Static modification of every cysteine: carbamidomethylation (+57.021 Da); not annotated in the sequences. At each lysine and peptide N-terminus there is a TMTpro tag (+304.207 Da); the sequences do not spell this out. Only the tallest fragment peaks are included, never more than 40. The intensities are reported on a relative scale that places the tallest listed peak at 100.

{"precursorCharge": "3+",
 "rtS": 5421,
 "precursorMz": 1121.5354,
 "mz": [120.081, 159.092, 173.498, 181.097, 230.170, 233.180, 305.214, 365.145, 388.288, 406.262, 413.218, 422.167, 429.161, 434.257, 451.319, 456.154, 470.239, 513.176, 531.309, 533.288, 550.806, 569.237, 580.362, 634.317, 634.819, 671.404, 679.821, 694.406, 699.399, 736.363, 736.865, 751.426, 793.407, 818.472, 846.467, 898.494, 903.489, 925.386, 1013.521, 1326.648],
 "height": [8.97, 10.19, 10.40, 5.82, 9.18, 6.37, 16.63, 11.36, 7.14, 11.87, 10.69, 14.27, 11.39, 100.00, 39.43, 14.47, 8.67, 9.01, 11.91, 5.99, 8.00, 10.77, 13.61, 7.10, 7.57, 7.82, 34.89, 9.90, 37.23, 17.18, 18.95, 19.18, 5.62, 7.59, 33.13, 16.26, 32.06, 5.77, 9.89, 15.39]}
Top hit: EPPAFGPM(+15.99)CDLLWSDPSEDFGNEK
Confidence: 0.98
Not ruled out: none close
Modified residues: oxidation on M8
Molecular formula: C137[13C]14H222N30[15N]4O48S2
Calculated mass: 3361.5768 Da
Matched intensity: 67%
Bonds covered: 12 of 23
Species: Rattus norvegicus
Residues whose order the peaks leave open: P3-A4, P7-D15, P16-E18
Ion assignments: 120.081 immonium F, 159.092 immonium W, 305.214 intact tag, 406.262 a1+, 413.218 internal PPAF, 429.161 internal DPSE, 434.257 b1+, 451.319 y1+, 470.239 internal PPAFG, 531.309 b2+, 580.362 y2+, 671.404 a4+, 694.406 y3+, 699.399 b4+, 751.426 y4+, 818.472 a5+, 846.467 b5+, 898.494 y5+, 903.489 b6+, 1013.521 y6+, 1326.648 y9+

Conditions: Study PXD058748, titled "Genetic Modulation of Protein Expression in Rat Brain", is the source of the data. The sample comes from Rattus norvegicus. Recorded for this sample: material: whole brain. Proteins were proteolysed with trypsin. Spectra were recorded on Orbitrap Fusion using HCD fragmentation.